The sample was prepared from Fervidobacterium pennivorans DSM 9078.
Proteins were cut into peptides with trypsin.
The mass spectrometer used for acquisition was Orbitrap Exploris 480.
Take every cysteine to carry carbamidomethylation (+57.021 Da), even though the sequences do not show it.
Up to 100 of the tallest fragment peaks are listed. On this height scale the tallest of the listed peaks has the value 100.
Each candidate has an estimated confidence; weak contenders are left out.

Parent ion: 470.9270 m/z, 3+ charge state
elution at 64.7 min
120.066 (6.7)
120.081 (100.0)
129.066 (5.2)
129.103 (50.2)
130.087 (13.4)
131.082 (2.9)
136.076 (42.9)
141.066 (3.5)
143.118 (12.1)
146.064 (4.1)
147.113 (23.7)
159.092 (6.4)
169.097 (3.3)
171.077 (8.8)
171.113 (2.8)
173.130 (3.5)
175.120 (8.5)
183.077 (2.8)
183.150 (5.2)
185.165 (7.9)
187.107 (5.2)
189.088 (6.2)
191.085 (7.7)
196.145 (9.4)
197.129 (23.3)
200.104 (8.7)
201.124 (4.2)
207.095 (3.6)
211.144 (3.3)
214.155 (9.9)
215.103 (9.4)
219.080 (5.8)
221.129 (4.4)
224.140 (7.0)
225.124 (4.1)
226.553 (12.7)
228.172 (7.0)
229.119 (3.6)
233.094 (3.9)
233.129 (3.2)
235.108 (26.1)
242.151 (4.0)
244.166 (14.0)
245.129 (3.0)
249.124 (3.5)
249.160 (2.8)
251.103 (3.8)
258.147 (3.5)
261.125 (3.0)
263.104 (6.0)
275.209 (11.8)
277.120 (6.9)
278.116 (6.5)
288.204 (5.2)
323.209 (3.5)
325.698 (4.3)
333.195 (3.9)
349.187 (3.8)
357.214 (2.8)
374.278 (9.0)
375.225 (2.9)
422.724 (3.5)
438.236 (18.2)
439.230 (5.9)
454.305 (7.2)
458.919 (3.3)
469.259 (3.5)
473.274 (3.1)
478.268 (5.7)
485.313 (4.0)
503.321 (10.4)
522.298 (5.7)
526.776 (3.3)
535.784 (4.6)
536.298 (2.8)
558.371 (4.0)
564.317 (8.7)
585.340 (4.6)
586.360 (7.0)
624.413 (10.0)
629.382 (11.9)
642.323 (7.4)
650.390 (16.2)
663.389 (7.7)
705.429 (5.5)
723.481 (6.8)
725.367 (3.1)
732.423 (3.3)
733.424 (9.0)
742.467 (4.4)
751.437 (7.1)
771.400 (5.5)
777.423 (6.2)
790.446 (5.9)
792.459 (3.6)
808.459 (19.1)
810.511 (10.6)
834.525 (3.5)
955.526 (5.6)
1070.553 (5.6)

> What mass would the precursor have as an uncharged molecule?
Mass (neutral) 1409.759 Da, computed as (m/z − 1.00728) × 3.

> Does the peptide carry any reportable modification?
No, none to report.

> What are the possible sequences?
1) QLVDFGTFEVKK - 99%

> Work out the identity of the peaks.
120.081 immonium F; 129.103 y1-H2O; 130.087 y1-NH3; 147.113 y1; 214.155 a2; 224.140 b2-H2O; 225.124 b2-NH3; 242.151 b2; 275.209 y2; 323.209 b3-H2O; 325.698 y5^2+; 357.214 int. EVK; 374.278 y3; 438.236 b4-H2O; 469.259 y8-H2O^2+; 478.268 y8^2+; 485.313 y4-H2O; 503.321 y4; 526.776 y9-H2O^2+; 535.784 y9^2+; 642.323 b6-H2O; 650.390 y5; 733.424 y6-H2O; 751.437 y6; 790.446 y7-H2O; 808.459 y7; 955.526 y8; 1070.553 y9

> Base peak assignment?
m/z 120.081 represents immonium F, namely the immonium ion of phenylalanine.

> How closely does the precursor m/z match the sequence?
Referenced to the computed m/z of 470.9258, the error is +2.6 ppm.

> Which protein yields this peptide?
Bacterial nucleoid DNA-binding protein (Ferpe_0009, H9U9H9), residues 43 to 54.

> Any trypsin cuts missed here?
1, namely after K11.